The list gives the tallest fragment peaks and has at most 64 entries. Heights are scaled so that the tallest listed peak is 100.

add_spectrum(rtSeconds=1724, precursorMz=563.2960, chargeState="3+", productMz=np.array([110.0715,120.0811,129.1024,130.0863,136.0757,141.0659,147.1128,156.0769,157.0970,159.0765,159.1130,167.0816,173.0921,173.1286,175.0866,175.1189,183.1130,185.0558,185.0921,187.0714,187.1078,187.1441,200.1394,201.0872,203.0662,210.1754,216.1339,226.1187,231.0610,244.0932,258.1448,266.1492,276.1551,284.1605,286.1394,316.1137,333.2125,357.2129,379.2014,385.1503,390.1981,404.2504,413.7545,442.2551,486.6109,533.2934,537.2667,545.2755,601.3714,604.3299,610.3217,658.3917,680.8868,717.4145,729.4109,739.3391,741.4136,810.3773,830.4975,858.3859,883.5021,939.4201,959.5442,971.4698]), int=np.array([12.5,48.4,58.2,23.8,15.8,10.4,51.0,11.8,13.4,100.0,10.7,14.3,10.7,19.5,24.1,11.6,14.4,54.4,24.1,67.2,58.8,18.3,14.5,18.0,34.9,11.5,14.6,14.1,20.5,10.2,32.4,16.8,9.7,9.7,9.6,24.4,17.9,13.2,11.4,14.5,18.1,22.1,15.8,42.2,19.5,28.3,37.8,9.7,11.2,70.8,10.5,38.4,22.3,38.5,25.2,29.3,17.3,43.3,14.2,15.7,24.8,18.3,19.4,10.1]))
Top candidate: DDPSVSKEILAEAK[Carboxymethyl]K - 0.75
Measured neutral mass: 1686.866 Da
Annotation: 604.3299 [y5]; 129.1024 [y1-H2O]; 147.1128 [y1]; 717.4145 [y6]; 203.0662 [a2]; 258.1448 [y4-H2O 2+]; 533.2934 [y4]; 729.4109 [y13 2+]; 130.0863 [y1-NH3]; 680.8868 [y12 2+]; 404.2504 [y3]; 231.0610 [b2]; 486.6109 [y13 3+]; 959.5442 [y8]; 333.2125 [y2]; 266.1492 [internal PSV-H2O]; 858.3859 [b8]; 830.4975 [y7]; 971.4698 [b9]; 284.1605 [internal PSV]

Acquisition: Organisms in this study: Caenorhabditis elegans and Homo sapiens. Experimental condition: strain: HEK293; material: cells; extract: anti-HA immunoprecipitate; method: Q Exactive HF, HCD. The proteins had been digested by trypsin. Fragmentation mode: HCD.